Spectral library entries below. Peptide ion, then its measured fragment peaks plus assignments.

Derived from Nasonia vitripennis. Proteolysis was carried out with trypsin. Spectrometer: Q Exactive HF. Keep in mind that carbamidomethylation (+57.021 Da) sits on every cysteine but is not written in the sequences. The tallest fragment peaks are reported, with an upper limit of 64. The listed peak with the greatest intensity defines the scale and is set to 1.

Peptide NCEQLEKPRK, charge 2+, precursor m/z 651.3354
101.071: 0.09 <Q immonium>
110.072: 0.14
129.102: 0.32 <y1-H2O>
132.077: 0.43
175.119: 0.27
184.072: 0.07
247.085: 0.09 <a2>
275.081: 0.67 <b2>
359.030: 0.10
400.266: 0.64 <y3>
400.697: 0.08
404.124: 0.30 <b3>
418.142: 0.08 <int CEQ>
514.298: 0.09 <y8 2+>
515.156: 0.08 <b4-NH3>
528.363: 0.41 <y4>
532.181: 0.26 <b4>
543.289: 0.30
587.293: 0.59
594.315: 0.37 <y9 2+>
630.320: 0.22
632.953: 0.09
634.311: 0.08
634.820: 0.09
638.976: 0.08
641.361: 0.08
641.849: 0.23
642.345: 0.37
642.822: 1.00 <prec-NH3 2+>
644.306: 0.11
644.636: 0.31
644.972: 0.31
645.278: 0.12
657.401: 0.42 <y5>
713.826: 0.08
770.486: 0.49 <y6>
898.548: 0.38 <y7>
899.530: 0.09
960.450: 0.10
1027.585: 0.56 <y8>
1104.512: 0.14
Certainty: very strong, 99%

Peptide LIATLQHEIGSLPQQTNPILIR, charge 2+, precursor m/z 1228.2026
175.119: 0.23 <y1>
204.086: 0.04
227.175: 0.06 <b2>
288.202: 0.07 <y2>
381.249: 0.09 <b4-H2O>
395.166: 0.04 <int QHE>
399.259: 0.09 <b4>
401.286: 0.08 <y3>
494.332: 0.07 <b5-H2O>
512.341: 0.05 <b5>
611.423: 0.20 <y5>
640.408: 0.06 <b6>
725.468: 0.09 <y6>
749.473: 0.08
777.461: 0.19 <b7>
793.413: 0.05
812.416: 0.04
826.517: 0.08 <y7>
878.504: 0.05 <a8>
906.503: 0.44 <b8>
954.579: 0.05 <y8>
963.517: 0.04 <y17-H2O 2+>
964.025: 0.05 <y17-NH3 2+>
964.515: 0.04
972.544: 0.05 <y17 2+>
973.028: 0.04
991.579: 0.04
1019.587: 0.32 <b9>
1032.516: 0.05
1076.610: 0.12 <b10>
1079.593: 0.04 <y19 2+>
1080.109: 0.05
1082.613: 0.04 <y9>
1115.128: 0.08 <y20 2+>
1145.629: 0.12 <b11-H2O>
1163.657: 0.17 <b11>
1164.674: 0.19
1177.598: 0.05
1179.682: 1.00 <y10>
1219.217: 0.15 <prec-H2O 2+>
1219.701: 0.29 <prec-NH3 2+>
1221.180: 0.04
1248.716: 0.05
1258.713: 0.24 <b12-H2O>
1276.725: 0.20 <b12>
1292.772: 0.14 <y11>
1303.667: 0.04
1379.807: 0.15 <y12>
1381.766: 0.04
1436.819: 0.61 <y13>
1443.647: 0.04
1549.904: 0.38 <y14>
1564.741: 0.05
1658.766: 0.04
1678.945: 0.28 <y15>
1736.785: 0.04
1816.011: 0.29 <y16>
1817.975: 0.14
1845.011: 0.07 <b17>
1845.982: 0.06
1928.029: 0.04
1944.078: 0.10 <y17>
2169.200: 0.04
2281.283: 0.06 <b21>
Certainty: very strong, 99%

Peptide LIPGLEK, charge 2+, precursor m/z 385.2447
56.050: 0.01
60.045: 0.01
70.066: 0.13 <P immonium>
72.081: 0.20
74.060: 0.02
84.045: 0.02 <E-H2O immonium>
84.081: 0.08 <K-NH3 immonium>
86.097: 1.00 <L/I immonium>
102.055: 0.01 <E immonium>
104.053: 0.02
110.072: 0.06
120.081: 0.13
129.102: 0.13 <y1-H2O>
130.065: 0.02
130.086: 0.04 <y1-NH3>
136.076: 0.06
143.118: 0.02 <int GL-CO>
145.097: 0.02
147.113: 0.07 <y1>
155.081: 0.07 <int PG>
157.134: 0.01
171.112: 0.02 <int GL>
171.150: 0.02
175.119: 0.05
185.165: 0.05
187.144: 0.04
199.180: 0.88 <a2>
201.123: 0.02
227.175: 0.16 <b2>
233.164: 0.04
240.134: 0.02
258.144: 0.05 <y2-H2O>
268.166: 0.08 <int IPG>
272.160: 0.39 <y5 2+>
276.155: 0.06 <y2>
312.178: 0.01
342.675: 0.07
369.212: 0.04
389.239: 0.03 <y3>
397.208: 0.15 <int PGLE>
415.217: 0.06
446.262: 0.08 <y4>
525.304: 0.04 <y5-H2O>
543.313: 0.60 <y5>
547.280: 0.02
Certainty: very strong, 99%